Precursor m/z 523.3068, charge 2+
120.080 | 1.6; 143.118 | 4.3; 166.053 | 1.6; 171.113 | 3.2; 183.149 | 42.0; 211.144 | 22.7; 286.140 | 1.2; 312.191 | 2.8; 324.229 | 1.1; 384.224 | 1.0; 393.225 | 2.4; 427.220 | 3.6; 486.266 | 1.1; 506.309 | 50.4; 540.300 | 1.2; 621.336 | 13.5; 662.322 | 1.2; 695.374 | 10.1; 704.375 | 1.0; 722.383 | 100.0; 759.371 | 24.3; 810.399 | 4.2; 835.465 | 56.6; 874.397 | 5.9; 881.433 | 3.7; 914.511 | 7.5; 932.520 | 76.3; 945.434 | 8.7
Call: IPITDIRAF
Estimated confidence: almost certain, 99%
Mods: none; Molecular formula: C49H80N12O13; Error: +2.2 ppm; Share of listed intensity explained: 85%; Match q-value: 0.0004; Taxon: Homo sapiens; Order taken from the database: R7-F9
Peak annotations:
722.383,y6
932.520,y8
835.465,y7
506.309,y4
183.149,a2
211.144,b2
621.336,y5
914.511,y8-H2O
427.220,int. PITD
312.191,int. PIT
393.225,y3
120.080,imm F
540.300,b5
324.229,b3
486.266,int. TDIR
704.375,y6-H2O

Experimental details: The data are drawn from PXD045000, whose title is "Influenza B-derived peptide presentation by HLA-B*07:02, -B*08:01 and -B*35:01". The sample is from Homo sapiens. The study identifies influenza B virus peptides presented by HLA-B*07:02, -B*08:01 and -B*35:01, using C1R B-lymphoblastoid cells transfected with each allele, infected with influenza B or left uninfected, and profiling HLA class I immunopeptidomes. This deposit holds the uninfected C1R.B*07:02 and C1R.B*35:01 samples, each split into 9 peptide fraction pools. Experimental condition: strain: C1R.B*35:01; material: B-lymphoblastoid cells; genotype: transfected with HLA-B*35:01; treatment: uninfected; extract: HLA class I peptides immunopurified with W6/32 antibody; fraction: pool 6. No protease digestion was performed before the peptides were measured. These spectra were measured on Q Exactive.